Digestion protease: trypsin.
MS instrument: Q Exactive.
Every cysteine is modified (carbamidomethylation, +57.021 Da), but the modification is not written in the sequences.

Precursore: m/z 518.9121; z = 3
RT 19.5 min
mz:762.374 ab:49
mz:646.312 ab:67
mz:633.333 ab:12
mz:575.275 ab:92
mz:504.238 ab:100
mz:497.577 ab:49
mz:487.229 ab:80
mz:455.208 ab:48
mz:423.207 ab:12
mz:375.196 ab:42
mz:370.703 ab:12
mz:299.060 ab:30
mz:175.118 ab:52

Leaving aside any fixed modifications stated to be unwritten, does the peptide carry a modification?
Yes (oxidation on M7).

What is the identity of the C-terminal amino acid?
Arginine (R).

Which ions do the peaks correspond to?
175.118: y1; 375.196: y3; 504.238: y4; 575.275: y5; 646.312: y6; 633.333: b5; 762.374: b6; 455.208: b7++; 497.577: precursor-CH4SO+++

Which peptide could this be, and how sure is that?
LARYEEM[Oxidation]AAEAER
Posterior probability: 0.99

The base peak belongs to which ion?
At m/z 504.238: y4, corresponding to the last 4 residues (EAER), charge 1+.

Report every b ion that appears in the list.
b5, b6 and b7.

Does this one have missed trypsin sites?
1 missed, following R3.